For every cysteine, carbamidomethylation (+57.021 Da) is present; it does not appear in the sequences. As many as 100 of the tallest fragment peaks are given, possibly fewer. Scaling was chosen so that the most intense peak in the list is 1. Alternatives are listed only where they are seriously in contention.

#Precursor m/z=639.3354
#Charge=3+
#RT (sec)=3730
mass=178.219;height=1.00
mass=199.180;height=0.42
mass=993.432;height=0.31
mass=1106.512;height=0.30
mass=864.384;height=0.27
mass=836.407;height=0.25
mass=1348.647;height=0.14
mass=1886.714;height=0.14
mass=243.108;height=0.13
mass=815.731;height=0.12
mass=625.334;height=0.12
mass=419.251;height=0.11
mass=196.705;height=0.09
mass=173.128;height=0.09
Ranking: {"LIQNVK(gg)IENESDMIR": "90%"}
PTMs: a diglycine remnant of ubiquitin on K6; Calculated mass: 1914.9833 Da; Bonds covered: 4 of 14; Protein's organism: Homo sapiens; Order taken from the database: L1-V5, N9-R15
Interpreted peaks: 864.384 -> y7, 993.432 -> y8, 1106.512 -> y9, 1348.647 -> y10, 836.407 -> y13-H2O++, 199.180 -> a2, 243.108 -> int. QN

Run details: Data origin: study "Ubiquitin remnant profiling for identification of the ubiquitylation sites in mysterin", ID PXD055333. The analysed material came from Homo sapiens. Experimental condition: strain: HEK293T; material: cells; genotype: mysterin RZ finger mutant (H4509A) overexpression; extract: K-ε-GG ubiquitin remnant peptide enrichment. Protein digestion was performed with trypsin. MS2 spectra: HCD, acquired on Orbitrap Fusion Lumos.